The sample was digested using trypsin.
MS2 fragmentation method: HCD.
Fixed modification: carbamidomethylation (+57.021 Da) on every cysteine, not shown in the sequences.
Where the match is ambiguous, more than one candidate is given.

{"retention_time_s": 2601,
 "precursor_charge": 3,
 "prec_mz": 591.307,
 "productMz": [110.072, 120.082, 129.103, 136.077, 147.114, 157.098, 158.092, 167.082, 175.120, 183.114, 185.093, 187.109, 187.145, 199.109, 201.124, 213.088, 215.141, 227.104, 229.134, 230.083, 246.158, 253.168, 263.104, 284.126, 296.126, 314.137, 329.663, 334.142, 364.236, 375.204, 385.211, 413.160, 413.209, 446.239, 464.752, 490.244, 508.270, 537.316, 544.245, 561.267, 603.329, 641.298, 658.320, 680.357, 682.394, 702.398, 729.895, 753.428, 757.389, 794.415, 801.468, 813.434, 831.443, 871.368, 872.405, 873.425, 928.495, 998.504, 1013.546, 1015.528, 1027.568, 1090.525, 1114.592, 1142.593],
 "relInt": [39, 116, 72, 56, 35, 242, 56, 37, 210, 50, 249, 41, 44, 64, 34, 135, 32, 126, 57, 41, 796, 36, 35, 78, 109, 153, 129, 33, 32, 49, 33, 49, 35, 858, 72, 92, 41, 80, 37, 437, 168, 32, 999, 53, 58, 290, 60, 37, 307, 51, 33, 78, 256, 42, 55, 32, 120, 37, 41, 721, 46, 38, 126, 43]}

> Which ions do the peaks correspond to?
y6: 658.320
y4: 446.239
y2: 246.158
b9: 1015.528
y5: 561.267
y7: 757.389
b2: 185.093
a2: 157.098
y1: 175.120
b3: 314.137
int(PD): 213.088
y6^2+: 329.663
int(PE): 227.104
b10: 1114.592
imm(F): 120.082
b3-H2O: 296.126
int(RAFD): 490.244
int(PDA): 284.126
int(PE-CO): 199.109
y13^2+: 729.895
b6: 682.394
y2-NH3: 229.134
y1-NH3: 158.092
y12^2+: 680.357
y14^2+: 794.415
y3: 375.204
b9^2+: 508.270
y10: 1090.525
y5-NH3: 544.245
b7: 753.428
b2-H2O: 167.082
b9-NH3: 998.504
b4: 413.209
int(FD): 263.104
a4: 385.211
int(AFD): 334.142
y6-NH3: 641.298

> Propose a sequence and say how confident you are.
SPEVLRAFDVPDAEAR
How sure: 99%
Other contenders: -